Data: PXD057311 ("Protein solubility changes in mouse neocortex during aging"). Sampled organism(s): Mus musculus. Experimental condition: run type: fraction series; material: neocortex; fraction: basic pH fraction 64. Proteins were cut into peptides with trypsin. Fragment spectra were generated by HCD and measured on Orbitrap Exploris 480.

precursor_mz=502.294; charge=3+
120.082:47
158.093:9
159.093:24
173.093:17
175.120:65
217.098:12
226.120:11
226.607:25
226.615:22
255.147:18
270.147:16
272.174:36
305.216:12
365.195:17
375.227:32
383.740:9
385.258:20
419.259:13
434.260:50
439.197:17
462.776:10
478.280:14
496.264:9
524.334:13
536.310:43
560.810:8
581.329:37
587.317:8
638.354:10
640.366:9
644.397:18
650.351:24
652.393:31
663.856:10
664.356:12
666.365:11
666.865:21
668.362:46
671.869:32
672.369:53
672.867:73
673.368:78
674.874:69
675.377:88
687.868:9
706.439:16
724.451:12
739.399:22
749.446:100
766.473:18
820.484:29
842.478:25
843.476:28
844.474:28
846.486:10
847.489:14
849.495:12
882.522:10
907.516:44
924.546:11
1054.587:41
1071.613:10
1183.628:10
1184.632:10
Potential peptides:
  [+304.2071]-EFSAPQRLPR	very high
Mods: a TMTpro tag on the N-terminus | Chemical formula: C61[13C]7H110N18[15N]2O18 | Theoretical neutral mass: 1503.8483 Da | Share of listed intensity explained: 49% | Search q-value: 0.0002 | Source protein: Protocadherin gamma-C5 (Pcdhgc5, Q91XW9) | Protein positions: 572-581 | Observed mass: 1503.860 Da | Stretches of unproven order: P5-R7
Assigned peaks: 120.08 Imm-F, 158.09 y1-NH3+, 175.12 y1+, 226.12 int(PQ), 255.15 y2-NH3+, 272.17 y2+, 305.22 cleaved tag, 375.23 y6-NH3++, 383.74 y6++, 385.26 y3+, 419.26 y7++, 434.26 b1+, 462.78 y8++, 524.33 y4-NH3+, 536.31 y9++, 560.81 b7++, 581.33 b2+, 640.37 a3+, 650.35 b3-H2O+, 652.39 y5-NH3+, 668.36 b3+, 739.40 b4+, 749.45 y6-NH3+, 766.47 y6+, 820.48 y7-NH3+, 907.52 y8-NH3+, 924.55 y8+, 1054.59 y9-NH3+, 1071.61 y9+